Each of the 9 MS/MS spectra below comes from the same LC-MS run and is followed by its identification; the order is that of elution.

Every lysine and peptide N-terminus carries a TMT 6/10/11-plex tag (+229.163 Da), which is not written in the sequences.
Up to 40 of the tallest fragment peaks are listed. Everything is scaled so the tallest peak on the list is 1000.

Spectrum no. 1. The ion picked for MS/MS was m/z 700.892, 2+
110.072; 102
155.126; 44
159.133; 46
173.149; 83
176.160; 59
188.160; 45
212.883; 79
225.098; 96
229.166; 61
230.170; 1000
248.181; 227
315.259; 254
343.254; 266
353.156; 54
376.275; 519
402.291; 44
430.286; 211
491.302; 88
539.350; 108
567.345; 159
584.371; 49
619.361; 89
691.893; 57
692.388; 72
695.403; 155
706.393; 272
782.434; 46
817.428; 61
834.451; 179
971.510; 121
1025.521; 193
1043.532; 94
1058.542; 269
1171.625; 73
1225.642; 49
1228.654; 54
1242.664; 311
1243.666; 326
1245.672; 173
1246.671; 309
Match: ISHQSQDK (very strong, 99%)
Peaks accounted for: 376.28 (y1 +K) | 491.30 (y2 +D) | 619.36 (y3 +Q) | 706.39 (y4 +S) | 834.45 (y5 +Q) | 971.51 (y6 +H) | 1058.54 (y7 +S) | 343.25 (b1 +I) | 430.29 (b2 +S) | 567.35 (b3 +H) | 695.40 (b4 +Q) | 782.43 (b5 +S) | 1025.52 (b7 +QD) | 817.43 (y5-NH3) | 315.26 (a1) | 402.29 (a2) | 539.35 (a3) | 691.89 (precursor-H2O^2+) | 692.39 (precursor-NH3^2+) | 225.10 (int(SH)) | 353.16 (int(SHQ)) | 110.07 (imm. H) | 230.17 (cleaved tag)

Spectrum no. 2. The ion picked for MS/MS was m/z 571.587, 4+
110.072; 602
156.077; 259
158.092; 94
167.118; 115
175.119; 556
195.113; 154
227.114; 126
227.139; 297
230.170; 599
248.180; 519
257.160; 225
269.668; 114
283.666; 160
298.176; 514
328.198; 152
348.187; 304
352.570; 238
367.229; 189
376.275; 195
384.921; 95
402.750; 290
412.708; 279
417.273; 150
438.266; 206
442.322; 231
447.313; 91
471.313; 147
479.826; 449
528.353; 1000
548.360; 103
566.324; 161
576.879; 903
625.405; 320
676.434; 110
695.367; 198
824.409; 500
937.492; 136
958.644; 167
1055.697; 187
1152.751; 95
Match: HAQEELPPPPPQKK (very strong, 99%)
Peaks accounted for: 376.28 (y1 +K) | 958.64 (y4 +PQK) | 479.83 (y4^2+) | 1055.70 (y5 +P) | 528.35 (y5^2+) | 352.57 (y5^3+) | 1152.75 (y6 +P) | 576.88 (y6^2+) | 384.92 (y6^3+) | 625.41 (y7^2+ +P) | 417.27 (y7^3+) | 367.23 (b1 +H) | 438.27 (b2 +A) | 566.32 (b3 +Q) | 283.67 (b3^2+) | 695.37 (b4 +E) | 348.19 (b4^2+) | 824.41 (b5 +E) | 412.71 (b5^2+) | 937.49 (b6 +L) | 471.31 (y4-NH3^2+) | 167.12 (int(PP-CO)) | 195.11 (int(PP)) | 110.07 (imm. H) | 230.17 (cleaved tag)

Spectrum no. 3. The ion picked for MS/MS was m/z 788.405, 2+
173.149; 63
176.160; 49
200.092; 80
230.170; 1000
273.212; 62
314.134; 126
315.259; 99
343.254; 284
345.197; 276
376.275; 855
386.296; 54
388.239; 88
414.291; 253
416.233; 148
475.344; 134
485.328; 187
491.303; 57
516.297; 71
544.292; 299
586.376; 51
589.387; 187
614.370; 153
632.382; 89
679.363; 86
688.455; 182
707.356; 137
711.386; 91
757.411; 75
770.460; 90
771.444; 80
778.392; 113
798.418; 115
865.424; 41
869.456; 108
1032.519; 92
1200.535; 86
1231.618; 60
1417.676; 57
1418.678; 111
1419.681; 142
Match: DAQYASGYDK (very strong, 99%)
Peaks accounted for: 376.28 (y1 +K) | 491.30 (y2 +D) | 711.39 (y4 +GY) | 798.42 (y5 +S) | 869.46 (y6 +A) | 1032.52 (y7 +Y) | 1231.62 (y9 +AQ) | 345.20 (b1 +D) | 416.23 (b2 +A) | 544.29 (b3 +Q) | 707.36 (b4 +Y) | 778.39 (b5 +A) | 865.42 (b6 +S) | 1200.54 (b9 +GYD) | 388.24 (a2) | 516.30 (a3) | 679.36 (a4) | 230.17 (cleaved tag)

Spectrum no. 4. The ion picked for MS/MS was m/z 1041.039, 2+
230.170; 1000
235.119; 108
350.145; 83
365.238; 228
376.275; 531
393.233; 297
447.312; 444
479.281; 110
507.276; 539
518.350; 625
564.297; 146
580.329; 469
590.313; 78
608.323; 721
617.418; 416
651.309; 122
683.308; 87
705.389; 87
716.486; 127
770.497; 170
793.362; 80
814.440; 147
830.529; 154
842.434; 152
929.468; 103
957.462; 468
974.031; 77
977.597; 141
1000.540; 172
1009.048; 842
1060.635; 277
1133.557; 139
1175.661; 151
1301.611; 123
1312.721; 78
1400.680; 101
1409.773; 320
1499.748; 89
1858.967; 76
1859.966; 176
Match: YNTPHDM[Oxidation]FNVVAAK (very strong, 99%)
Peaks accounted for: 376.28 (y1 +K) | 447.31 (y2 +A) | 518.35 (y3 +A) | 617.42 (y4 +V) | 716.49 (y5 +V) | 830.53 (y6 +N) | 977.60 (y7 +F) | 393.23 (b1 +Y) | 507.28 (b2 +N) | 608.32 (b3 +T) | 842.43 (b5 +PH) | 957.46 (b6 +D) | 683.31 (b9^2+ +M[Oxidation]FN) | 1060.64 (y8-CH4SO) | 1175.66 (y9-CH4SO) | 1312.72 (y10-CH4SO) | 1409.77 (y11-CH4SO) | 590.31 (b3-H2O) | 1301.61 (b9-CH4SO) | 1400.68 (b10-CH4SO) | 1499.75 (b11-CH4SO) | 365.24 (a1) | 479.28 (a2) | 580.33 (a3) | 814.44 (a5) | 929.47 (a6) | 1009.05 (precursor-CH4SO^2+) | 235.12 (int(PH)) | 350.15 (int(PHD)) | 230.17 (cleaved tag)

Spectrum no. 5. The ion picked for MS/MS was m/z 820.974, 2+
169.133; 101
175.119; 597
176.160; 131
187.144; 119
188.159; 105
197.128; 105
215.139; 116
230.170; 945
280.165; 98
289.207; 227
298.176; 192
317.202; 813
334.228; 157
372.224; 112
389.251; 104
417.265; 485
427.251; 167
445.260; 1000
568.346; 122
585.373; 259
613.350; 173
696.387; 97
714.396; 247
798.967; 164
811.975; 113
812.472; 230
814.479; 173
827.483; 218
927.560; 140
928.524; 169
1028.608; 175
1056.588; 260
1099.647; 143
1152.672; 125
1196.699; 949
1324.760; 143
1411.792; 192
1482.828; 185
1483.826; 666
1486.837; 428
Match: SQPATLTQPVTIR (very strong, 99%)
Peaks accounted for: 175.12 (y1 +R) | 389.25 (y3 +TI) | 585.37 (y5 +PV) | 814.48 (y7 +TQ) | 927.56 (y8 +L) | 1028.61 (y9 +T) | 1099.65 (y10 +A) | 1196.70 (y11 +P) | 1324.76 (y12 +Q) | 317.20 (b1 +S) | 445.26 (b2 +Q) | 613.35 (b4 +PA) | 714.40 (b5 +T) | 827.48 (b6 +L) | 928.52 (b7 +T) | 1056.59 (b8 +Q) | 372.22 (y3-NH3) | 568.35 (y5-NH3) | 427.25 (b2-H2O) | 696.39 (b5-H2O) | 289.21 (a1) | 417.27 (a2) | 811.98 (precursor-H2O^2+) | 812.47 (precursor-NH3^2+) | 169.13 (int(PV-CO)) | 187.14 (int(TL-CO)) | 197.13 (int(PV)) | 215.14 (int(TL)) | 280.17 (int(PVT-H2O)) | 298.18 (int(PVT)) | 230.17 (cleaved tag)

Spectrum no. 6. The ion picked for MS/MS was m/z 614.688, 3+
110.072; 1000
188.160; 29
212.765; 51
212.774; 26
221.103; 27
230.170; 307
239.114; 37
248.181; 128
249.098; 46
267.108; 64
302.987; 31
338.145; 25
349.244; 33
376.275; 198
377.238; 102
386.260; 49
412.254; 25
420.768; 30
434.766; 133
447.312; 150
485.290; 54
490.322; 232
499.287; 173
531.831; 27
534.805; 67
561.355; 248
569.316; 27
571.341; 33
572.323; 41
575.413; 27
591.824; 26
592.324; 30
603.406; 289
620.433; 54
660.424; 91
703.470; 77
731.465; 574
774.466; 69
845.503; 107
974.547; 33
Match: FLLQHEANVNAK (very strong, 99%)
Peaks accounted for: 376.28 (y1 +K) | 447.31 (y2 +A) | 561.36 (y3 +N) | 660.42 (y4 +V) | 774.47 (y5 +N) | 845.50 (y6 +A) | 974.55 (y7 +E) | 377.24 (b1 +F) | 490.32 (b2 +L) | 603.41 (b3 +L) | 731.47 (b4 +Q) | 434.77 (b5^2+ +H) | 499.29 (b6^2+ +E) | 534.81 (b7^2+ +A) | 591.82 (b8^2+ +N) | 349.24 (a1) | 575.41 (a3) | 703.47 (a4) | 239.11 (int(HE-CO)) | 249.10 (int(HE-H2O)) | 267.11 (int(HE)) | 338.15 (int(HEA)) | 110.07 (imm. H) | 230.17 (cleaved tag) | 592.32 (b8^2+ isotope)

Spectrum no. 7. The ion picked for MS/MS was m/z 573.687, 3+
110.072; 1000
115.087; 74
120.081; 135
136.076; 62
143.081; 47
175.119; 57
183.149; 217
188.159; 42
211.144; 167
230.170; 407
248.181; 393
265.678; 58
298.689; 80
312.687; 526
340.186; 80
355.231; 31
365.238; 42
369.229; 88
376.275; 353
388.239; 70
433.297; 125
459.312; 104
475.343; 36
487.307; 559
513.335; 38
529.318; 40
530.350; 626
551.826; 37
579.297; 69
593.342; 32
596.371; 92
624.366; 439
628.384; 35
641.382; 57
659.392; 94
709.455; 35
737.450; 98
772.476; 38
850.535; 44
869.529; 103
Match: TGVHILPLEPGK (very strong, 99%)
Peaks accounted for: 376.28 (y1 +K) | 433.30 (y2 +G) | 530.35 (y3 +P) | 265.68 (y3^2+) | 659.39 (y4 +E) | 772.48 (y5 +L) | 869.53 (y6 +P) | 388.24 (b2 +TG) | 487.31 (b3 +V) | 624.37 (b4 +H) | 312.69 (b4^2+) | 737.45 (b5 +I) | 369.23 (b5^2+) | 850.54 (b6 +L) | 641.38 (y4-H2O) | 459.31 (a3) | 596.37 (a4) | 709.46 (a5) | 183.15 (int(LP-CO)) | 211.14 (int(LP)) | 340.19 (int(PLE)) | 110.07 (imm. H) | 230.17 (cleaved tag)

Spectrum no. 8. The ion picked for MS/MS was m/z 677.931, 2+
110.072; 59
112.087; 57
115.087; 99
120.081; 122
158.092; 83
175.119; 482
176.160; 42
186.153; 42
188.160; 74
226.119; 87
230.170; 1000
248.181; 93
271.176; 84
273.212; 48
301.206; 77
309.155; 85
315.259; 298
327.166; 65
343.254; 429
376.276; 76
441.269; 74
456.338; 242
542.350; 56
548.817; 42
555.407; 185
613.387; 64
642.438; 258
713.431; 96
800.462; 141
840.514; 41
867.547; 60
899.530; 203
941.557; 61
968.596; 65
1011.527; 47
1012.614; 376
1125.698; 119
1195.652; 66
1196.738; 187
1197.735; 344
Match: IIVSPQTVLR (very strong, 99%)
Peaks accounted for: 175.12 (y1 +R) | 713.43 (y6) | 800.46 (y7 +S) | 899.53 (y8 +V) | 1012.61 (y9 +I) | 343.25 (b1 +I) | 456.34 (b2 +I) | 555.41 (b3 +V) | 642.44 (b4 +S) | 867.55 (b6 +PQ) | 968.60 (b7 +T) | 158.09 (y1-NH3) | 271.18 (y2-NH3) | 315.26 (a1) | 226.12 (int(PQ)) | 309.16 (int(PQT-H2O)) | 327.17 (int(PQT)) | 112.09 (imm. R-NH3) | 230.17 (cleaved tag)

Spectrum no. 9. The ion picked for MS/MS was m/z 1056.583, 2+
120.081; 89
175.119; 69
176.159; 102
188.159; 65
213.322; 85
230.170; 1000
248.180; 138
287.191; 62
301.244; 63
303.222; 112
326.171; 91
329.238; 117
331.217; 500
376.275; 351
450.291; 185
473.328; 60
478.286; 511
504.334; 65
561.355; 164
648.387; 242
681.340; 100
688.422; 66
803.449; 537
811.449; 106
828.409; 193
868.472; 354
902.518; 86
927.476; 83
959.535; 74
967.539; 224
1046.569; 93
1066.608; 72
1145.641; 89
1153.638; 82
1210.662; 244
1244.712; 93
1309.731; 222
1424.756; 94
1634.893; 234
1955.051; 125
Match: TFPLDVGSVVGYSGQK (very strong, 99%)
Peaks accounted for: 376.28 (y1 +K) | 504.33 (y2 +Q) | 561.36 (y3 +G) | 648.39 (y4 +S) | 811.45 (y5 +Y) | 868.47 (y6 +G) | 967.54 (y7 +V) | 1066.61 (y8 +V) | 1153.64 (y9 +S) | 1210.66 (y10 +G) | 1309.73 (y11 +V) | 1424.76 (y12 +D) | 1634.89 (y14 +PL) | 331.22 (b1 +T) | 478.29 (b2 +F) | 688.42 (b4 +PL) | 803.45 (b5 +D) | 902.52 (b6 +V) | 959.54 (b7 +G) | 1046.57 (b8 +S) | 1145.64 (b9 +V) | 1244.71 (b10 +V) | 303.22 (a1) | 450.29 (a2) | 326.17 (int(PLD)) | 120.08 (imm. F) | 230.17 (cleaved tag)

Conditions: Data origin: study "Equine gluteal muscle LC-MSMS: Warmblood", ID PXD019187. Species: Equus caballus. Conditions of this sample: strain: Warmblood; material: gluteus medius muscle; mixed groups: myofibrillar myopathy and control horses in one TMT10 set; extract: RIPA buffer protein extract, tryptic peptides. Proteins were proteolysed with trypsin. MS/MS acquired on Q Exactive HF.